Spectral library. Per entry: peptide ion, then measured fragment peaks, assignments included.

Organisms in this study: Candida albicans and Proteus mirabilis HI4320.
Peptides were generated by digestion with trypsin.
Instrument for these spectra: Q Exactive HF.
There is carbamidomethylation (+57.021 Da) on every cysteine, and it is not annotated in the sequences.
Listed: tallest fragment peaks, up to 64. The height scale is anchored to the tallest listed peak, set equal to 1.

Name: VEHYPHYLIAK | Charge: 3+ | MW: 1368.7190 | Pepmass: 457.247
- m/z: 120.081 | I: 0.342
- m/z: 129.102 | I: 0.614 (y(1)-H2O)
- m/z: 130.066 | I: 0.062
- m/z: 130.086 | I: 0.409 (y(1)-NH3)
- m/z: 132.080 | I: 0.071
- m/z: 136.076 | I: 1.000 (imm Y)
- m/z: 143.118 | I: 0.082
- m/z: 147.113 | I: 0.429 (y(1))
- m/z: 152.056 | I: 0.089
- m/z: 153.103 | I: 0.107
- m/z: 156.077 | I: 0.061
- m/z: 158.093 | I: 0.063
- m/z: 159.092 | I: 0.138
- m/z: 161.092 | I: 0.059
- m/z: 166.061 | I: 0.127
- m/z: 171.150 | I: 0.052
- m/z: 175.120 | I: 0.195
- m/z: 194.129 | I: 0.094
- m/z: 197.128 | I: 0.057
- m/z: 199.180 | I: 0.066
- m/z: 200.139 | I: 0.144 (y(2)-H2O)
- m/z: 201.124 | I: 0.302 (a(2))
- m/z: 207.125 | I: 0.101
- m/z: 216.616 | I: 0.105
- m/z: 218.150 | I: 0.295 (y(2))
- m/z: 221.104 | I: 0.162
- m/z: 225.099 | I: 0.182
- m/z: 228.113 | I: 0.090
- m/z: 233.165 | I: 0.108
- m/z: 235.119 | I: 0.365
- m/z: 249.098 | I: 0.274
- m/z: 249.160 | I: 0.120
- m/z: 267.109 | I: 0.303
- m/z: 273.135 | I: 0.309
- m/z: 277.156 | I: 0.166
- m/z: 285.134 | I: 0.054
- m/z: 301.130 | I: 0.356
- m/z: 312.180 | I: 0.102
- m/z: 331.234 | I: 0.108 (y(3))
- m/z: 366.177 | I: 0.170 (b(3))
- m/z: 382.181 | I: 0.068 (b(6)++)
- m/z: 388.163 | I: 0.153
- m/z: 396.204 | I: 0.064
- m/z: 398.185 | I: 0.144 (internal HYP)
- m/z: 412.158 | I: 0.070 (internal EHY-H2O)
- m/z: 414.213 | I: 0.071 (internal HYL)
- m/z: 430.174 | I: 0.186 (internal EHY)
- m/z: 442.213 | I: 0.076
- m/z: 444.317 | I: 0.105 (y(4))
- m/z: 484.277 | I: 0.072
- m/z: 489.226 | I: 0.077
- m/z: 501.243 | I: 0.112
- m/z: 511.264 | I: 0.174 (internal PHYL)
- m/z: 535.240 | I: 0.131 (internal HYPH)
- m/z: 553.226 | I: 0.070
- m/z: 588.294 | I: 0.123
- m/z: 607.381 | I: 0.116 (y(5))
- m/z: 624.354 | I: 0.072 (internal PHYLI)
- m/z: 684.326 | I: 0.100
- m/z: 735.352 | I: 0.066 (a(6))
- m/z: 763.346 | I: 0.068 (b(6))
- m/z: 771.345 | I: 0.072
- m/z: 841.491 | I: 0.099 (y(7))
- m/z: 842.482 | I: 0.068
Posterior probability: 0.99